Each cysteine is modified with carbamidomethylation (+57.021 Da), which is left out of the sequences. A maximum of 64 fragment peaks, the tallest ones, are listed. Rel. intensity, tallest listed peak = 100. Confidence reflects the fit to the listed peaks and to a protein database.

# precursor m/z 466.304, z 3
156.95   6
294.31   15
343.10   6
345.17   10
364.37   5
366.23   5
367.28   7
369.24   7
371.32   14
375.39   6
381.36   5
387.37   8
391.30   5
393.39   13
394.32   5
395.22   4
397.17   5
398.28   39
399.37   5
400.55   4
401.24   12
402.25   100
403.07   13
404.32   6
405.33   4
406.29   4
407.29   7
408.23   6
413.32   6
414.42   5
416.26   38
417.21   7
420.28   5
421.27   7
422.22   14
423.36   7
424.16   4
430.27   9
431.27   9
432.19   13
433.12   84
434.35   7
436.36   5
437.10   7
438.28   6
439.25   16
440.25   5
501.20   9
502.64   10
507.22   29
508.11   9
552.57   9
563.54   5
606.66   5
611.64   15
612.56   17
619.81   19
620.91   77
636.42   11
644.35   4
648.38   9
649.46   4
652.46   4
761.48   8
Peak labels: 156.95 (b2), 294.31 (y2), 381.36 (b7 2+), 393.39 (y3), 394.32 (y3 13C), 402.25 (b4), 403.07 (b4 13C), 501.20 (b5), 502.64 (b9 2+), 507.22 (y4), 508.11 (y4 13C), 552.57 (b10 2+), 620.91 (y10 2+), 636.42 (y5), 648.38 (b6), 649.46 (b6 13C), 761.48 (b7)
Assignment: GVLK[Label:2H(4)]VFLENVIR[Label:13C(6)], very high
PTMs: a SILAC label on K4 and a heavy SILAC label on R12 | Cleavages seen: 8 of 11 | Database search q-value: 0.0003 | From protein: Histone H4 (H4C1, P62805) | Protein positions: 57-68 | Residues whose order the peaks leave open: G1-V2, L3-K4, I11-R12

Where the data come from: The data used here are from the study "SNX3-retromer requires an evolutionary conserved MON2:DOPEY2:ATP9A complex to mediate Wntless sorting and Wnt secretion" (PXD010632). The sample under study is from Homo sapiens. The sample: strain: RPE-1; material: cell lysate; extract: GFP nanotrap immunoprecipitation; silac channels: GFP (light), GFP-SNX3 (medium), GFP-SNX12 (heavy). Protease for the digest: trypsin. Acquisition: CID on LTQ Orbitrap Velos. Fragment tolerance: 0.5 m/z.